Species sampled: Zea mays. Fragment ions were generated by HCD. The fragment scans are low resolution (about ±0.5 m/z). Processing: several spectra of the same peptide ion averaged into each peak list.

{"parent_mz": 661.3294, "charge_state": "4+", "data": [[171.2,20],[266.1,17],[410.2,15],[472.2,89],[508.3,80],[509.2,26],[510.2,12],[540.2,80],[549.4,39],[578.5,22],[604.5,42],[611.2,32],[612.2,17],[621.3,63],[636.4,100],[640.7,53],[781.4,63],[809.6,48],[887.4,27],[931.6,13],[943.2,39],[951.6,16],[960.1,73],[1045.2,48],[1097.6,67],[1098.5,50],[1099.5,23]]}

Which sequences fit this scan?
THDSIGLGEDGPTHQPIEHLVSFR
ID confidence: high

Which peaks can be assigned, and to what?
[(508.3, "y4"), (621.3, "y5"), (887.4, "y7"), (1097.6, "y9"), (549.4, "y9(2+)"), (809.6, "y14(2+)"), (540.2, "y14(3+)"), (578.5, "y15(3+)"), (931.6, "y16(2+)"), (960.1, "y17(2+)"), (1045.2, "y19(2+)"), (611.2, "b6"), (781.4, "b8"), (640.7, "b13(2+)"), (943.2, "b18(2+)"), (509.2, "y4 isotope"), (612.2, "b6 isotope"), (1098.5, "y9 isotope")]

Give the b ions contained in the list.
b6, b8, b13 and b18.

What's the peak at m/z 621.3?
The peak at m/z 621.3 belongs to y5, i.e. the last 5 residues (LVSFR), charge 1+.

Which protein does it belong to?
Transketolase, chloroplastic (Q7SIC9), residues 473 to 496.

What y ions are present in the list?
y4, y5, y7, y9, y14, y15, y16, y17 and y19.